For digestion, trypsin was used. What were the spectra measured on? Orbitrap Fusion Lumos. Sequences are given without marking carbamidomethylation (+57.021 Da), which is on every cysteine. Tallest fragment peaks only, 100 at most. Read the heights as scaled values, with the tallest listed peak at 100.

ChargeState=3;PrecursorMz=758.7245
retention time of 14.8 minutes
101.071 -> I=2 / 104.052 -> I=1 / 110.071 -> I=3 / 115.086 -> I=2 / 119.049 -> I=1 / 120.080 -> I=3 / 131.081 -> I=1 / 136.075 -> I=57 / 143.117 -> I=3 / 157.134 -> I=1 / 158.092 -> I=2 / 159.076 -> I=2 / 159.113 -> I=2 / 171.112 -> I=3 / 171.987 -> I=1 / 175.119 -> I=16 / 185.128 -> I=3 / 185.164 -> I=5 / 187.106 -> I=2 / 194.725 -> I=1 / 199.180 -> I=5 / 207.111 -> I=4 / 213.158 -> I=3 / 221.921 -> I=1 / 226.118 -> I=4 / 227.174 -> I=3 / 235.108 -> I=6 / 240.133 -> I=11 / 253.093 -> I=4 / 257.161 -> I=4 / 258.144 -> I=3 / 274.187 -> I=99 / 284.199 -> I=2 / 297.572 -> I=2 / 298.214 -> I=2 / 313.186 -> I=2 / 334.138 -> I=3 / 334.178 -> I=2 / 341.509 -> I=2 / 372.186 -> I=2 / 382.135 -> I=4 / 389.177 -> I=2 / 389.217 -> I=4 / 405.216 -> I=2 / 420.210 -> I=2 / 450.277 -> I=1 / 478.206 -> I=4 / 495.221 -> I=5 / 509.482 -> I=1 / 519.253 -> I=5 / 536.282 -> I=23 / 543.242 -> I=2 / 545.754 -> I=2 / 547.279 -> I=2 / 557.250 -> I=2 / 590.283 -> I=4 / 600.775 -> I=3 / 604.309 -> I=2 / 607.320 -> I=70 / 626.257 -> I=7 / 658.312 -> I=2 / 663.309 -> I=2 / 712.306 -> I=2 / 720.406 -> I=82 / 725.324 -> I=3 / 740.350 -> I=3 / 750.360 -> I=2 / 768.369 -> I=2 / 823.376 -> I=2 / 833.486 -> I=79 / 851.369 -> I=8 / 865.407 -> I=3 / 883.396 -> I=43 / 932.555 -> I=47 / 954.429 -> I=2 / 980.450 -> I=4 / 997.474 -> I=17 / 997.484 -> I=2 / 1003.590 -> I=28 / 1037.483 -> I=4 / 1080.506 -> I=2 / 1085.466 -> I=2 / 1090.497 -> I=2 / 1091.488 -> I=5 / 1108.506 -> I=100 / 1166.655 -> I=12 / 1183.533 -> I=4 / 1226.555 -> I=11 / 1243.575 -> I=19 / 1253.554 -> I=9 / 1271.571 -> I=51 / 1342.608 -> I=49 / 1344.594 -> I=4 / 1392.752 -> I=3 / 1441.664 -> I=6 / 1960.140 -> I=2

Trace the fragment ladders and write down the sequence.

For the precursor at m/z 758.7245 in charge state 3+, the neutral mass is 2273.152 Da.

From the C-terminus, the y series, with water plus one proton (19.018) as its origin:
y1 175.119: +156.101 = R
y2 274.187: +99.068 = V
y3 389.217: +115.030 = D
y4 536.282: +147.065 = F
y5 607.320: +71.038 = A
y6 720.406: +113.086 = L/I
y7 833.486: +113.080 = L/I
y8 932.555: +99.069 = V
y9 1003.590: +71.035 = A
y10 1166.655: +163.065 = Y
Delta (MH+ - last y): 1107.50 = a stretch of undetermined residues

b series from the N-terminal end, starting value H+ (1.007):
b2 159.076: +158.069 = possibly A + S, or G + T (order not shown)
b3 258.144: +99.068 = V
b ion 768.369: +510.225 = a stretch of undetermined residues
b ion 883.396: +115.027 = D
b ion 980.450: +97.054 = P
b ion 1108.506: +128.056 = Q
b ion 1271.571: +163.065 = Y
b ion 1342.608: +71.037 = A
b ion 1441.664: +99.056 = V

So far the sequence reads (158.069 Da)V(510.225 Da)DPQYAVLLAFDVR, with masses in place of the unread parts. Any L could be I.

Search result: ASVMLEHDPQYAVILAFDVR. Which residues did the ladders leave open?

AS weighs 158.069, for the gap of 158.069.
MLEH weighs 510.226, for the gap of 510.225.
The whole peptide comes to 2273.151 Da, against 2273.152 measured.

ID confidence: almost certain
Fragment assignments: 175.12 y(1), 274.19 y(2), 389.22 y(3), 536.28 y(4), 607.32 y(5), 720.41 y(6), 833.49 y(7), 932.56 y(8), 1003.59 y(9), 1166.66 y(10), 159.08 b(2), 258.14 b(3), 768.37 b(7), 883.40 b(8), 980.45 b(9), 1108.51 b(10), 1271.57 b(11), 1342.61 b(12), 1441.66 b(13), 158.09 y(1)-NH3, 257.16 y(2)-NH3, 372.19 y(3)-NH3, 519.25 y(4)-NH3, 240.13 b(3)-H2O, 750.36 b(7)-H2O, 1090.50 b(10)-H2O, 1091.49 b(10)-NH3, 545.75 b(10)-H2O 2+, 1253.55 b(11)-H2O, 131.08 a(2), 1080.51 a(10), 1243.58 a(11), 143.12 int(AV-CO), 157.13 int(LA-CO), 159.11 int(SV-CO), 171.11 int(AV), 185.13 int(LA), 185.16 int(VI-CO), 187.11 int(SV), 199.18 int(IL-CO), 207.11 int(YA-CO), 213.16 int(VI), 226.12 int(PQ), 227.17 int(IL), 235.11 int(YA), 253.09 int(HD), 284.20 int(AVI), 298.21 int(ILA), 334.14 int(AFD), 334.18 int(YAV), 382.14 int(EHD), 478.21 int(HDPQ), 495.22 int(LEHD), 101.07 imm. Q, 104.05 imm. M, 110.07 imm. H, 120.08 imm. F, 136.08 imm. Y